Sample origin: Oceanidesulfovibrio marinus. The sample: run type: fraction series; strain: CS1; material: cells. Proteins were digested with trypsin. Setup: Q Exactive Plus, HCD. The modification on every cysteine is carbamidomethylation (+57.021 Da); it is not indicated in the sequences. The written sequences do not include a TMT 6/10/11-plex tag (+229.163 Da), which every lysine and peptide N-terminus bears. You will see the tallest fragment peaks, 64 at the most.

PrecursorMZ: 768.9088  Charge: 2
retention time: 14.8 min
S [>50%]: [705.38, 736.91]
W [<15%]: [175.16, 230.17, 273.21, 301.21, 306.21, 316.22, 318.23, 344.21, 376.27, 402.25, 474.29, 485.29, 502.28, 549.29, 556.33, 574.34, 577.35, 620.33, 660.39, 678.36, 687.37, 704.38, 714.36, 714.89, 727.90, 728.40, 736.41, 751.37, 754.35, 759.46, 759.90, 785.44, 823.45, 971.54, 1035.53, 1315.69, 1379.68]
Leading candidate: NGTPDVM[+15.9949]SNK
Estimated probability: 0.90
Mass error: +0.7 ppm; Share of listed intensity explained: 38%; Backbone bonds with an ion: 5 of 9; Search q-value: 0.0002; Observed mass: 1535.803 Da
Peak assignments:
230.17 → tag ion
316.22 → a1
344.21 → b1
376.27 → y1
474.29 → a3
502.28 → b3
577.35 → y3
660.39 → y4-64
714.36 → b5
736.91 → parent-64^2+
759.46 → y5-64
759.90 → parent-18^2+
823.45 → y5
971.54 → y7-64
1035.53 → y7